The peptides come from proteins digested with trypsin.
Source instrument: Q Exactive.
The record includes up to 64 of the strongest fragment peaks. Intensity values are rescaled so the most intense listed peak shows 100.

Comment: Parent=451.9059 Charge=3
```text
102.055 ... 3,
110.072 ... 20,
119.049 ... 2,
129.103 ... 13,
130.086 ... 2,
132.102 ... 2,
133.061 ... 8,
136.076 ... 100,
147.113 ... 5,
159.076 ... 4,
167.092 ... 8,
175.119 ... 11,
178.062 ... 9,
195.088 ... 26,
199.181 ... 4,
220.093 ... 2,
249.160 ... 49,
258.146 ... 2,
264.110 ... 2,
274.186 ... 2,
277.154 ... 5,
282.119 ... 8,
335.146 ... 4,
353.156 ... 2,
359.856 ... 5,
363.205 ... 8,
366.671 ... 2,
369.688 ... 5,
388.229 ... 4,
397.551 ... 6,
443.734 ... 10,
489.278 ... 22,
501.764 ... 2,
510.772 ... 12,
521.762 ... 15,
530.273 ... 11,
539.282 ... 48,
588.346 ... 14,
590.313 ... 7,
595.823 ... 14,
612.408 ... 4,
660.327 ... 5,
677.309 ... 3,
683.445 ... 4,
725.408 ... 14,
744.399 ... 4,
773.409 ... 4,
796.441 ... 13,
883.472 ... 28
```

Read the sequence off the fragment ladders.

The precursor has m/z 451.9059 and charge 3+, which gives a neutral mass of 1352.696 Da.

Reading the y ions from the C-terminus, with water plus a proton (19.018) as the start:
y1 175.119: +156.101 = R
y2 274.186: +99.067 = V
y3 388.229: +114.043 = N
y4 489.278: +101.049 = T
y5 588.346: +99.068 = V
y6 725.408: +137.062 = H
y7 796.441: +71.033 = A
y8 883.472: +87.031 = S
From: last y ion; to: whole peptide (MH+); difference: 470.23 = a gap, left open

So far the sequence reads <gap 470.23>SAHVTNVR, with masses in place of the unread parts.

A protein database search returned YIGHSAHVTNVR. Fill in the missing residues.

YIGH accounts for the 470.23 gap (calc. 470.228).
The peptide's calculated mass is 1352.695 Da.

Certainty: 0.99
Peak annotations:
136.08 imm(Y)
249.16 a2
539.28 y10^2+
883.47 y8
195.09 internal-GH
489.28 y4
110.07 imm(H)
588.35 y5
595.82 y11^2+
725.41 y6
796.44 y7
510.77 y9^2+
175.12 y1
530.27 y10-H2O^2+
167.09 internal-GH-CO
282.12 internal-GHS
363.21 y6^2+
397.55 y11^3+
277.15 b2
359.86 y10^3+
159.08 internal-SA
388.23 y3
264.11 internal-GHS-H2O
274.19 y2
353.16 internal-GHSA
501.76 y9-H2O^2+